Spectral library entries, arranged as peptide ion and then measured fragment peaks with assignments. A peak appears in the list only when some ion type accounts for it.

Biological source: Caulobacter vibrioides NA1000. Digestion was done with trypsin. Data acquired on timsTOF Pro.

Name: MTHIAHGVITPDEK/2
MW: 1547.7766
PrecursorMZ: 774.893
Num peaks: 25
258.148 43 y(2)-18
276.153 71 y(2)
352.146 51 b(3)-18
365.196 25 AHGV internal
370.149 177 b(3)
443.176 42 TPDE internal
455.241 50 a(4)
470.230 52 y(4)-18
483.234 108 b(4)
488.236 157 y(4)
554.271 56 b(5)
589.284 75 y(5)
637.311 29 b(12)^2+
658.858 35 y(12)^2+
691.330 100 b(6)
702.372 94 y(6)
709.381 25 y(13)^2+
748.362 34 b(7)
801.441 23 y(7)
847.429 74 b(8)
960.508 44 b(9)
995.518 80 y(9)
1043.554 43 b(10)-18
1066.536 69 y(10)
1548.780 999 precursor
ID confidence: 99%

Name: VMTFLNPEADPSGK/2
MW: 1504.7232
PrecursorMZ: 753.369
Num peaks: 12
291.164 73 y(3)
332.165 172 b(3)
375.203 70 FLN internal
388.217 400 y(4)
461.220 74 b(4)-18
574.310 152 b(5)-18
638.311 116 y(12)^2+
706.364 246 b(6)
800.376 999 y(8)
914.419 667 y(9)
1027.506 309 y(10)
1275.634 83 y(12)
ID confidence: 99%

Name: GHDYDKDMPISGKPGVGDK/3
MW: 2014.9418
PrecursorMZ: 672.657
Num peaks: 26
292.104 39 b(3)-18
310.115 60 b(3)
319.161 17 y(3)
426.199 37 PGVGD internal
473.181 17 b(4)
481.686 17 b(8)^2+
530.212 52 b(9)^2+
554.293 22 y(6)-18
572.306 156 y(6)
586.756 33 b(10)^2+
588.206 22 b(5)
593.320 28 y(12)^2+
630.266 16 b(11)^2+
700.397 54 y(7)
714.874 25 y(14)^2+
716.295 18 b(6)
722.833 30 b(13)^2+
757.421 81 y(8)
813.318 26 b(7)-18
831.323 86 b(7)
844.453 207 y(9)
957.520 18 y(10)
962.366 54 b(8)
1054.588 290 y(11)
1821.877 170 y(17)
2015.953 999 precursor
ID confidence: 99%